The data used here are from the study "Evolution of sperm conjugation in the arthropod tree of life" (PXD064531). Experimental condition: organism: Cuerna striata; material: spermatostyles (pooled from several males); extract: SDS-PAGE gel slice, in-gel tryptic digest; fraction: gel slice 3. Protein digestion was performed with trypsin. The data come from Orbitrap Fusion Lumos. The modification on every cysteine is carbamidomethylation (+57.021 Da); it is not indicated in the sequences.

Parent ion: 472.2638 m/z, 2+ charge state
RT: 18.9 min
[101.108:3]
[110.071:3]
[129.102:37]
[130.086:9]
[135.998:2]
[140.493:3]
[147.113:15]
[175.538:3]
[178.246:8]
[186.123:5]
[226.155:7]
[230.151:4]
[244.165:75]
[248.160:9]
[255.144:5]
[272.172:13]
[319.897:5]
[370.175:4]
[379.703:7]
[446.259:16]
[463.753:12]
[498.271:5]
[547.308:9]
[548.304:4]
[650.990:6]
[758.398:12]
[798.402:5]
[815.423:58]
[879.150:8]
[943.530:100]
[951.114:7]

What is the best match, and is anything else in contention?
KGPNTPTTK
Posterior probability: 99%

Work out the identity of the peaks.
[(147.113, "y1"), (248.160, "y2"), (446.259, "y4"), (547.308, "y5"), (758.398, "y7"), (379.703, "y7 2+"), (815.423, "y8"), (186.123, "b2"), (498.271, "b5"), (129.102, "y1-H2O"), (130.086, "y1-NH3"), (230.151, "y2-H2O"), (798.402, "y8-NH3"), (101.108, "a1"), (463.753, "p-NH3 2+")]

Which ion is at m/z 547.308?
The peak at m/z 547.308 belongs to y5, i.e. the last 5 residues (TPTTK), charge 1+.

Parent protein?
RNA-binding protein lark (g.20619, A0A1B6GVW2, Cuerna arida), residues 82 to 90.